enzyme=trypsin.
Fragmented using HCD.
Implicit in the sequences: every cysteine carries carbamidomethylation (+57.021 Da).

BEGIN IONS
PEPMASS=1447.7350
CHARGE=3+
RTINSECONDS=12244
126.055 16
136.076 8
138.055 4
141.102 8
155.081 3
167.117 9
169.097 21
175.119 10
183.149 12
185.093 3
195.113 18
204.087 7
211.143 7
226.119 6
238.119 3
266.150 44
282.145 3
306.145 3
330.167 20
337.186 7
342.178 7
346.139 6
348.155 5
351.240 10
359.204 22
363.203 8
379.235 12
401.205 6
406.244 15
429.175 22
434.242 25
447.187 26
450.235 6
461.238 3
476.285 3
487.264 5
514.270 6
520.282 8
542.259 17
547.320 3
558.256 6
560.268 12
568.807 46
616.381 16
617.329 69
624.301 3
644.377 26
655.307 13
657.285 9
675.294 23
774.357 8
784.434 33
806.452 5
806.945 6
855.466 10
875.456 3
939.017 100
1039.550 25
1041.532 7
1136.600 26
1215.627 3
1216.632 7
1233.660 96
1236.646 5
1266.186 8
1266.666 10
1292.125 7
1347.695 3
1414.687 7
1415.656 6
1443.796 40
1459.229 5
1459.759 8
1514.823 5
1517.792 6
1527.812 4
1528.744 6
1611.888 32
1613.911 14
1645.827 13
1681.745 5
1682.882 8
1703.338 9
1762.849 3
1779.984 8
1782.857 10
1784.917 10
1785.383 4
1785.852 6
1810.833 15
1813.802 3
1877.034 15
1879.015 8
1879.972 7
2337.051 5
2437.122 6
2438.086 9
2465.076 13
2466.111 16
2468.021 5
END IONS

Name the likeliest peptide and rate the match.
(pyro)-QYATLDVYNPFETREPPPAYEPPAPAPLPPPSAPSLQPSR
Confidence in the match: 0.99

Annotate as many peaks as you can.
y1 +R (175.119) | y3 +PS (359.204) | y4 +Q (487.264) | y7 +PSL (784.434) | y8 +A (855.466) | y10 +PS (1039.550) | y10++ (520.282) | y11 +P (1136.600) | y11++ (568.807) | y12 +P (1233.660) | y12++ (617.329) | y14 +PL (1443.796) | y15 +A (1514.823) | y16 +P (1611.888) | y16++ (806.452) | y18 +PA (1779.984) | y19 +P (1877.034) | y19++ (939.017) | y25++ (1266.186) | y31++ (1645.827) | b3 +(pyro)-QYA (346.139) | b4 +T (447.187) | b5 +L (560.268) | b6 +D (675.294) | b7 +V (774.357) | b15 (1810.833) | y3-NH3 (342.178) | y12-H2O (1215.627) | y12-NH3 (1216.632) | b4-H2O (429.175) | b5-H2O (542.259) | b6-H2O (657.285) | PA-CO internal (141.102) | PP-CO internal (167.117) | PA internal (169.097) | PL-CO internal (183.149) | PS internal (185.093) | PP internal (195.113) | PL internal (211.143) | QP internal (226.119) | PPA internal (266.150) | PPS internal (282.145) | TLD internal (330.167) | PAPA internal (337.186) | PPPA internal (363.203) | PAPL internal (379.235) | ATLD internal (401.205) | PPAPA internal (434.242) | PPPSA internal (450.235) | PAPLP internal (476.285) | PAPAPL internal (547.320) | PPAYE internal (558.256) | PPPAYE internal (655.307) | imm Y (136.076)

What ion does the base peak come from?
m/z 939.017 corresponds to y19++, i.e. the last 19 residues (PPAPAPLPPPSAPSLQPSR), charge 2+.

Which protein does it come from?
Secretory carrier-associated membrane protein 3 (SCAMP3, O14828), residues 34 to 73.

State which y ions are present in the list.
y1, y3, y4, y7, y8, y10, y11, y12, y14, y15, y16, y18, y19, y25 and y31.